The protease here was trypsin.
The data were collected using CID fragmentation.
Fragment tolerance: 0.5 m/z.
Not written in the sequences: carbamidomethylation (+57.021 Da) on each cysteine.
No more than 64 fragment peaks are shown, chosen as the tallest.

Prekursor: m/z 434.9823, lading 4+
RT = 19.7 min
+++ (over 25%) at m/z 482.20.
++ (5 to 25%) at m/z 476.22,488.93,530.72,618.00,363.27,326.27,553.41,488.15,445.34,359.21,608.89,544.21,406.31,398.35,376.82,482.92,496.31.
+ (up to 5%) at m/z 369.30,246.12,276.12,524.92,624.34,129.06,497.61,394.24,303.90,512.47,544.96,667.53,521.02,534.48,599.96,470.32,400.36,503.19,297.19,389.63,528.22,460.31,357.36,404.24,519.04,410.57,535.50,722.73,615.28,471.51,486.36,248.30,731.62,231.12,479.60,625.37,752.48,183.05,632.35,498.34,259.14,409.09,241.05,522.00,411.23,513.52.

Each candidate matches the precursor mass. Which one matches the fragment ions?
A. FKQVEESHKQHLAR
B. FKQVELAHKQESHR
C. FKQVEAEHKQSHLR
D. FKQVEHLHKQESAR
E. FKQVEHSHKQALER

FKQVEESHKQHLAR, choice A. Matches among the b and y ions: 25 for A, 17 for B, 15 for C, 16 for D and 16 for E.

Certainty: firm
Ions assigned: {"482.20": "y12-H2O+++", "488.93": "y8++", "530.72": "y13+++", "618.00": "y10++", "363.27": "y9-H2O+++", "326.27": "y8+++", "553.41": "y9++", "488.15": "y12+++", "445.34": "y7++", "359.21": "y3", "496.31": "y4", "246.12": "y2", "276.12": "b2", "624.34": "y5", "503.19": "b4", "404.24": "b3", "625.37": "y5 M+1"}